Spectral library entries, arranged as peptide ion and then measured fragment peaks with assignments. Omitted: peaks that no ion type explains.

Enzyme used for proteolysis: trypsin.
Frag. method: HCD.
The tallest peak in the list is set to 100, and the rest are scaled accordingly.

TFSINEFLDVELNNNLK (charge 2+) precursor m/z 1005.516
1562.783 = 48 (y13+i)
1561.790 = 42 (y13)
1318.691 = 61 (y11)
1171.632 = 76 (y10)
943.524 = 38 (y8)
844.458 = 40 (y7)
602.328 = 34 (y5)
488.289 = 35 (y4)
357.219 = 34 (y3-17)
336.157 = 67 (b3)
318.147 = 77 (b3-18)
249.124 = 100 (b2)
221.129 = 80 (a2)
Confidence: confident

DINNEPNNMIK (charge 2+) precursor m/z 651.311
1073.510 = 17 (y9)
1056.467 = 14 (y9-17)
959.465 = 13 (y8)
845.417 = 13 (y7)
827.409 = 15 (y7-18)
716.377 = 87 (y6)
699.349 = 7 (y6-17)
642.798 = 6 (p-17^2)
619.329 = 6 (y5)
586.250 = 8 (b5)
505.283 = 7 (y4)
457.189 = 18 (int(PNNM))
358.136 = 8 (int(NNE))
343.161 = 10 (b3)
326.147 = 10 (int(PNN))
260.196 = 12 (y2)
229.120 = 14 (b2)
229.093 = 24 (int(NN))
201.124 = 100 (a2)
147.113 = 26 (y1)
Confidence: confident